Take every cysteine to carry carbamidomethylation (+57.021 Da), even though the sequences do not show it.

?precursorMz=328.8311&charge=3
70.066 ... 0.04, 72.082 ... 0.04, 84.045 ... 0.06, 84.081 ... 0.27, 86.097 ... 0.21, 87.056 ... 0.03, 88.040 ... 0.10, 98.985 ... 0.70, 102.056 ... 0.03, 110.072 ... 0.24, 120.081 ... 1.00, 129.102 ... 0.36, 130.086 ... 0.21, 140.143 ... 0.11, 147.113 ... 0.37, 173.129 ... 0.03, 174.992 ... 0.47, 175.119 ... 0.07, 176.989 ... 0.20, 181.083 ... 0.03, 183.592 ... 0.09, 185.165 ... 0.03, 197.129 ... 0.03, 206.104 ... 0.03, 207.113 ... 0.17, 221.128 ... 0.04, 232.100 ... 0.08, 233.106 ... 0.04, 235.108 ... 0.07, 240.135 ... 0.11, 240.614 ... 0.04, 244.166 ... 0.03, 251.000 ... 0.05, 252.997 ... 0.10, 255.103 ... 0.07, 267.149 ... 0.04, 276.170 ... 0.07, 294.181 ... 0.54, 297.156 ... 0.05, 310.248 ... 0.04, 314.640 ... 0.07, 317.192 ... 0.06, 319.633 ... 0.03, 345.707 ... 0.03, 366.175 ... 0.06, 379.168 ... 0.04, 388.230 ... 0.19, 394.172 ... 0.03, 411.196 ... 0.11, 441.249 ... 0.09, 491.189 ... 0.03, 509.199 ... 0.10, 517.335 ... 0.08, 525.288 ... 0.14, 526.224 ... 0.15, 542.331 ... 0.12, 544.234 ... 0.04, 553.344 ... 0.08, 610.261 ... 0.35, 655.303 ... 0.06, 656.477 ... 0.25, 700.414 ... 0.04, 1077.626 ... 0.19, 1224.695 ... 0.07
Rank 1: EKGNDFFK
Posterior probability: 90%
Molecular formula: C45H65N11O14
Error: +0.2 ppm
Explained intensity: 42%
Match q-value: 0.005
Precursor neutral mass: 983.471 Da
Order not shown by the fragments: E1-D5
Annotation: E-H2O immonium = 84.045; K-NH3 immonium = 84.081; N immonium = 87.056; D immonium = 88.040; a1 = 102.056; F immonium = 120.081; y1-H2O = 129.102; y1-NH3 = 130.086; y1 = 147.113; b4-H2O++ = 206.104; y3++ = 221.128; b2-H2O = 240.135; y2-H2O = 276.170; y2 = 294.181; b3-H2O = 297.156; b4-H2O = 411.196; y3 = 441.249; b5-H2O = 526.224; b5 = 544.234

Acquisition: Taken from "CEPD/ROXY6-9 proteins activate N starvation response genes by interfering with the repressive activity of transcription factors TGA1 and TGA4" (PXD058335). Source species: Arabidopsis thaliana. Sample conditions: strain: Col-0; material: root; treatment: biotin 150 µM, 1 h; extract: streptavidin pull-down of biotinylated proteins. The proteins underwent trypsin digestion. The mass spectrometer was Q Exactive HF. Fragments with a clear isotope pattern were recalculated as singly charged ions.